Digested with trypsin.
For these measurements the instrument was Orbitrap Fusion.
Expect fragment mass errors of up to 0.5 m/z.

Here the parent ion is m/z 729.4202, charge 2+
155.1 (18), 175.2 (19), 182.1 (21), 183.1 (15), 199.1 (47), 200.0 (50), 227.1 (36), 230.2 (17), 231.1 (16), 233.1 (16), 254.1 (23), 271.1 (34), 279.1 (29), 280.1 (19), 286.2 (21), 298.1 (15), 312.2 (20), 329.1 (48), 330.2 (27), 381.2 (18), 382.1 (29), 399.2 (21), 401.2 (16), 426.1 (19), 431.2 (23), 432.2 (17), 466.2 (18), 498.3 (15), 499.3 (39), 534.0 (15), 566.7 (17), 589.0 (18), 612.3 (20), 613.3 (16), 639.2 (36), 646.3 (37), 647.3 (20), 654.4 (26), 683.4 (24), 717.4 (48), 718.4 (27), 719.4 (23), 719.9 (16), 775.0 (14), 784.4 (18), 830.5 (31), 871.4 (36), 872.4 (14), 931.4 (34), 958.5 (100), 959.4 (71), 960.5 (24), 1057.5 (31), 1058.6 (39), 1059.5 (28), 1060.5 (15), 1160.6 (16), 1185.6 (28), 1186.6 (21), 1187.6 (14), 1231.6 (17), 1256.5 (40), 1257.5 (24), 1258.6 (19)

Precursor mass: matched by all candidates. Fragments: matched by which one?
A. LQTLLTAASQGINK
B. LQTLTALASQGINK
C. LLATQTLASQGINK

Candidate C. Count of matched b and y ions: 3 for A, 4 for B and 12 for C.

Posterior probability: 0.99
Matched peaks:
431.2,y4
646.3,y6
717.4,y7
830.5,y8
931.4,y9
466.2,y9^2+
1059.5,y10
1160.6,y11
1231.6,y12
227.1,b2
298.1,b3
399.2,b4
381.2,b4-H2O
199.1,a2
499.3,a5
784.4,a8
647.3,y6 M+1
718.4,y7 M+1
1060.5,y10 M+1